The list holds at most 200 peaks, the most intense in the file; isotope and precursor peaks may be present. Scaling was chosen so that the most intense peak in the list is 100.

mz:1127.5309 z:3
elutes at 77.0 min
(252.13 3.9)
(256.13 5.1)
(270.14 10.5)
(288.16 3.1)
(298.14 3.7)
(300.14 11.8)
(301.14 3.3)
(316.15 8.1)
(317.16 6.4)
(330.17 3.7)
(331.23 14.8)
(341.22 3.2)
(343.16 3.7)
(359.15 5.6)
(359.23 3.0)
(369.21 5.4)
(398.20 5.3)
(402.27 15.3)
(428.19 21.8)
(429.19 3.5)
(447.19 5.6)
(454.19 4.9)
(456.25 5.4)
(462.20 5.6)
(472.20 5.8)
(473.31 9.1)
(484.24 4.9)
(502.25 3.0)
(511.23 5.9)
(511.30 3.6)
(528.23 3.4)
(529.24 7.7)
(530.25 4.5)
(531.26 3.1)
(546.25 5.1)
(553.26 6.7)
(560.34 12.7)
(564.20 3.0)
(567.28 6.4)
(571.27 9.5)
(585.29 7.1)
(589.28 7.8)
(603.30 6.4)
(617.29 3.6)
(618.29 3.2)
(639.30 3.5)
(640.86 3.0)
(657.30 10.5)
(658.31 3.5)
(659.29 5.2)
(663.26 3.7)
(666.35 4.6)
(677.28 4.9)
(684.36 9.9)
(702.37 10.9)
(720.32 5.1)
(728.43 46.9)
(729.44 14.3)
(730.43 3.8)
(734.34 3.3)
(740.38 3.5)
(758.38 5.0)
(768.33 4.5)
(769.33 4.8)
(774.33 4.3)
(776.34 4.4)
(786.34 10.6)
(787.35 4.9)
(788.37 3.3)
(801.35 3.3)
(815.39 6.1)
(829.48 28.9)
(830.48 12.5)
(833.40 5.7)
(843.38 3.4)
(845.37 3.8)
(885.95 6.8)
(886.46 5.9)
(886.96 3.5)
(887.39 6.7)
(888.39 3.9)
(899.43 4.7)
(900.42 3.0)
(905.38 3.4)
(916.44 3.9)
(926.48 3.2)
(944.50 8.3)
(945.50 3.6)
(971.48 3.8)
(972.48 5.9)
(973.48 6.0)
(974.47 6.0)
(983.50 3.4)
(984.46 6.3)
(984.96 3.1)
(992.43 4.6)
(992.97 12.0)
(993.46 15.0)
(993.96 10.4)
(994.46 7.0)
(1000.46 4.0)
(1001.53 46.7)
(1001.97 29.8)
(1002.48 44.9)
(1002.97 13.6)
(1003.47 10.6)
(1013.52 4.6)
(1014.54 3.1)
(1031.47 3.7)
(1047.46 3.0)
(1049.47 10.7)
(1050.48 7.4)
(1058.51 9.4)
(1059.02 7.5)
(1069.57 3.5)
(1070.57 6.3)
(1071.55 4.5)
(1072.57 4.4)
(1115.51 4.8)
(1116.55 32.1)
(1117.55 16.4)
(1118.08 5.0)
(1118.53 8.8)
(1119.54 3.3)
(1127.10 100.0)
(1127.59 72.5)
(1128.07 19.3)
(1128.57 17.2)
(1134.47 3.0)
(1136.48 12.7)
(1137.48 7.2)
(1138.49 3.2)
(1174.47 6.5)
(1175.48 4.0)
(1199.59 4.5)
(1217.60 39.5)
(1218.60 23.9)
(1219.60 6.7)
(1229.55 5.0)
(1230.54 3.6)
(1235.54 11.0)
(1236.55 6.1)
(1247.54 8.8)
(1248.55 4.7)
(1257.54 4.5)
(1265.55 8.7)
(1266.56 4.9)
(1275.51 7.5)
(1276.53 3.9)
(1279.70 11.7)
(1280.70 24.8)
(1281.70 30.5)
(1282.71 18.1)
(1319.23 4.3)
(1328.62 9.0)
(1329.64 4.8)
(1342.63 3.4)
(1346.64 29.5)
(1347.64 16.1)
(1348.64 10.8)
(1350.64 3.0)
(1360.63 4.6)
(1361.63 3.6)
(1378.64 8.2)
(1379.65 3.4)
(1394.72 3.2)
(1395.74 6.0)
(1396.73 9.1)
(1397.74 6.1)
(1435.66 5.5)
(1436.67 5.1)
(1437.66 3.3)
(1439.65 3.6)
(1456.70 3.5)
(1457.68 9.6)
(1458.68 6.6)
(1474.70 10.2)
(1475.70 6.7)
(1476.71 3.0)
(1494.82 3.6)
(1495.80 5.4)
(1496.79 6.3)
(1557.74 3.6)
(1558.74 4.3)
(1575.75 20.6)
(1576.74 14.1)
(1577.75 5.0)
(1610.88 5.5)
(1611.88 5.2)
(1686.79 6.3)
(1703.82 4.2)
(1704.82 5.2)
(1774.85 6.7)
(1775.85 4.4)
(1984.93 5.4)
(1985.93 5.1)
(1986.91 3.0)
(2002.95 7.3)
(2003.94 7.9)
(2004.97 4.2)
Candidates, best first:
1. ISSVSEVMTDSELPMAQTQETN[Deamidated]GDTPASAALAK | 0.99
Modifications: deamidation on N22; Calculated monoisotopic mass: 3379.5647 Da; Share of listed intensity explained: 49%; Bond coverage: 22 of 32; Protein: MICOS complex subunit MIC60 (Immt, A0A8I5Y0P8); Position in protein: 111-143; Species: Rattus norvegicus
Fragment assignments: 728.43 (y(8)) | 1001.53 (y(11)) | 1217.60 (y(13)) | 1116.55 (y(12)) | 1001.97 (y(20)²⁺) | 1346.64 (y(14)) | 829.48 (y(9)) | 1218.60 (y(13) isotope) | 428.19 (int PMAQ) | 1575.75 (y(16)) | 1117.55 (y(12) isotope) | 1347.64 (y(14) isotope) | 402.27 (y(4)) | 993.46 (y(20)-H2O²⁺ isotope) | 331.23 (y(3)) | 729.44 (y(8) isotope) | 1576.74 (y(16) isotope) | 560.34 (y(6)) | 830.48 (y(9) isotope) | 992.97 (y(20)-H2O²⁺) | 300.14 (int PMA) | 702.37 (b(7)) | 1348.64 (y(14) 2nd isotope) | 1049.47 (b(10)) | 657.30 (int PMAQTQ) | 270.14 (b(3)-H2O) | 993.96 (y(20)-H2O²⁺ 2nd isotope) | 1474.70 (y(15)) | 684.36 (b(7)-H2O) | 1457.68 (b(14)-H2O) | 1058.51 (y(21)²⁺) | 473.31 (y(5)) | 1328.62 (y(14)-H2O) | 1247.54 (b(12)-H2O) | 1265.55 (b(12)) | 944.50 (y(10)) | 1378.64 (b(13)) | 316.15 (int VSE) | 2003.94 (y(20) isotope) | 1059.02 (y(21)²⁺ isotope) | 2002.95 (y(20)) | 585.29 (b(6)-H2O) | 994.46 (y(20)-H2O²⁺ 3rd isotope) | 1774.85 (y(18)) | 1219.60 (y(13) 2nd isotope) | 1475.70 (y(15) isotope) | 1458.68 (b(14)-H2O isotope) | 603.30 (b(6)) | 1686.79 (y(17)-NH3) | 815.39 (b(8)-H2O) | 833.40 (b(8)) | 447.19 (int SEVM) | 359.15 (int TQE) | 369.21 (b(4)-H2O) | 1984.93 (y(20)-H2O) | 456.25 (b(5)-H2O) | 398.20 (int PASAA) | 1704.82 (y(17) isotope) | 1985.93 (y(20)-H2O isotope) | 256.13 (int PAS) | 1577.75 (y(16) 2nd isotope) | 1360.63 (b(13)-H2O) | 1199.59 (y(13)-H2O) | 1775.85 (y(18) isotope) | 1558.74 (y(16)-NH3) | 1703.82 (y(17)) | 916.44 (b(9)-H2O) | 1031.47 (b(10)-H2O) | 330.17 (int SEL) | 298.14 (int VSE-H2O) | 945.50 (y(10) isotope) | 1557.74 (y(16)-H2O) | 1361.63 (b(13)-H2O isotope) | 1456.70 (y(15)-H2O) | 983.50 (y(11)-H2O) | 1379.65 (b(13) isotope) | 926.48 (y(10)-H2O) | 288.16 (b(3)) | 1476.71 (y(15) 2nd isotope) | 1350.64 (a(13))

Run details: The analysed material came from Rattus norvegicus. Experimental condition: material: cardiac mitochondria; treatment: ex vivo ischemia-reperfusion; medium: hyperglycemic Krebs-Henseleit buffer. Protein digestion was performed with trypsin. The instrument in this experiment was Q Exactive HF.